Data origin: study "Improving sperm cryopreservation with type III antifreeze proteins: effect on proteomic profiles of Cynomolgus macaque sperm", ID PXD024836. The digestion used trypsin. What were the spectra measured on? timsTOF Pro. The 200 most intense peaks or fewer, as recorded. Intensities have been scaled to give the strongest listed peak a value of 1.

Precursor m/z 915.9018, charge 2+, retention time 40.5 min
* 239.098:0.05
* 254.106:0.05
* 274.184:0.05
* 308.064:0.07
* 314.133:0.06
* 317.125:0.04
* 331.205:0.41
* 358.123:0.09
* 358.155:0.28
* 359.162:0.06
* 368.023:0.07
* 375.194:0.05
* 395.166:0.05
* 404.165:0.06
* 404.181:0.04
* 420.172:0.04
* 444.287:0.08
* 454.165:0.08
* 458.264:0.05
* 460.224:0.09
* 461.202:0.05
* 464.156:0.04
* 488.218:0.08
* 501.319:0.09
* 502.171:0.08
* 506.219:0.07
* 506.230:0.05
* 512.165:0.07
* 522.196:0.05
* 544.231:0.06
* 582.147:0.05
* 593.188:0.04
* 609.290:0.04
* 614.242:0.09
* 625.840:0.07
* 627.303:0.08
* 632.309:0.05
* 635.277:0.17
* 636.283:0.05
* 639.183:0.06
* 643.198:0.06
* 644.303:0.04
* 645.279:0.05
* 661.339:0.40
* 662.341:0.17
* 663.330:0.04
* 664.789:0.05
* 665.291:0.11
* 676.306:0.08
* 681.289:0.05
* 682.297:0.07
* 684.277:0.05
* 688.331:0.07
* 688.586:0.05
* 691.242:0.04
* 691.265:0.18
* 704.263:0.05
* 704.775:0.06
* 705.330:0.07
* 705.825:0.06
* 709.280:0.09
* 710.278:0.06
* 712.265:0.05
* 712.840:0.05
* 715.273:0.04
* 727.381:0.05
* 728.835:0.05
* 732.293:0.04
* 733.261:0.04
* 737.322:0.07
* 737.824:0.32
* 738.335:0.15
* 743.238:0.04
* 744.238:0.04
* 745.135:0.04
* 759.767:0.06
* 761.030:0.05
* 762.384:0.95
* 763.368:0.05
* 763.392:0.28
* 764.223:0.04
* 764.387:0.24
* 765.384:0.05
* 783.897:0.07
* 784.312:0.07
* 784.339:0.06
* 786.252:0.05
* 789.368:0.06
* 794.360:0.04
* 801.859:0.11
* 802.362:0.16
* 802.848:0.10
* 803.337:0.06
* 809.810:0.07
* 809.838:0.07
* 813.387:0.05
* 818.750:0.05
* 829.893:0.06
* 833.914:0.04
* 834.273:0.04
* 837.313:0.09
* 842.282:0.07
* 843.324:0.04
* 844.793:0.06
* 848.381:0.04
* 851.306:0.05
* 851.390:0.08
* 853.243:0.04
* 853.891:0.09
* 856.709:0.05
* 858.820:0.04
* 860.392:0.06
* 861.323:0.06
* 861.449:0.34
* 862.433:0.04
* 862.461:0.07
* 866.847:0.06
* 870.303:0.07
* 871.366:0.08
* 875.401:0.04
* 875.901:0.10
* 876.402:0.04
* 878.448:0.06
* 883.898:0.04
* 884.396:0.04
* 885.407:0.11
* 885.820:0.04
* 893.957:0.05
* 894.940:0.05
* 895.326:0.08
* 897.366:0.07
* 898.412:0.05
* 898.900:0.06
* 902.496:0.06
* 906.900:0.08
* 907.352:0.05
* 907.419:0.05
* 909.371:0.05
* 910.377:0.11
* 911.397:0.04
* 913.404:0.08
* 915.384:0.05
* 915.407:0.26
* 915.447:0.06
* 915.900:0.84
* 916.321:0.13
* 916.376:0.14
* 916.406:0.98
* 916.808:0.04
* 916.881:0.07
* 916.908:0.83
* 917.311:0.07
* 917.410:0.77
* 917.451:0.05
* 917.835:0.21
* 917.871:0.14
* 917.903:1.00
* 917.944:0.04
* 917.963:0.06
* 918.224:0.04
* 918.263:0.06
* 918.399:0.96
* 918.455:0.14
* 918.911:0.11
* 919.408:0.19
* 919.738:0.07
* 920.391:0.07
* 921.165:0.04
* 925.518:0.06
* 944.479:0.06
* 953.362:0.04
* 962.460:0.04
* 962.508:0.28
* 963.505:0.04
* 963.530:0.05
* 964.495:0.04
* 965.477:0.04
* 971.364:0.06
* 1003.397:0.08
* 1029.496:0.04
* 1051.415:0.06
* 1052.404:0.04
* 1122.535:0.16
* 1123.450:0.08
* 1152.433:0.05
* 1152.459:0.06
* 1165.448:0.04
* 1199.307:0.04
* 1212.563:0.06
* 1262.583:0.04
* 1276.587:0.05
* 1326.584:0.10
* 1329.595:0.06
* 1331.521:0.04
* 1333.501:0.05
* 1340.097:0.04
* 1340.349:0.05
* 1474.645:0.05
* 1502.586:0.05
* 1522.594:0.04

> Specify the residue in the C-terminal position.
Arginine (R).

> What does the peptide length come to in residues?
Length: 16 residues.

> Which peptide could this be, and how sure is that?
EVEFGM[Oxidation]C[Carbamidomethyl]TVTC[Carbamidomethyl]GIGVR
Match probability: 0.99
Lower-ranked matches: -

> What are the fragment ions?
274.184 -> y2 | 331.205 -> y3 | 358.155 -> b3 | 444.287 -> y4 | 501.319 -> y5 | 544.231 -> b5-H2O | 635.277 -> y11++ | 644.303 -> y6-NH3 | 645.279 -> b6-CH4SO | 661.339 -> y6 | 662.341 -> y6 isotope | 681.289 -> a6 | 691.265 -> b6-H2O | 705.330 -> y13-CH4SO++ | 705.825 -> y13-CH4SO++ isotope | 709.280 -> b6 | 710.278 -> b6 isotope | 737.322 -> y13++ | 762.384 -> y7 | 763.392 -> y7 isotope | 801.859 -> y14++ | 802.362 -> y14++ isotope | 851.306 -> b7-H2O | 851.390 -> y15++ | 861.449 -> y8 | 906.900 -> precursor-H2O++ | 915.900 -> precursor++ | 916.406 -> precursor++ isotope | 916.908 -> precursor++ 2nd isotope | 917.410 -> precursor++ 3rd isotope | 944.479 -> y9-H2O | 962.508 -> y9 | 963.505 -> y9 isotope | 1051.415 -> b9-H2O | 1122.535 -> y10 | 1152.459 -> b10-H2O | 1262.583 -> y12-CH4SO | 1326.584 -> y12

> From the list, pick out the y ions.
y2, y3, y4, y5, y6, y7, y8, y9, y10, y11, y12, y13, y14 and y15.

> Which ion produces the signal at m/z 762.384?
That peak, m/z 762.384, is y7: the last 7 residues (TCGIGVR), charge 1+.

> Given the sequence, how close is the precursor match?
The calculated m/z is 915.9128, so the error is -12.0 ppm.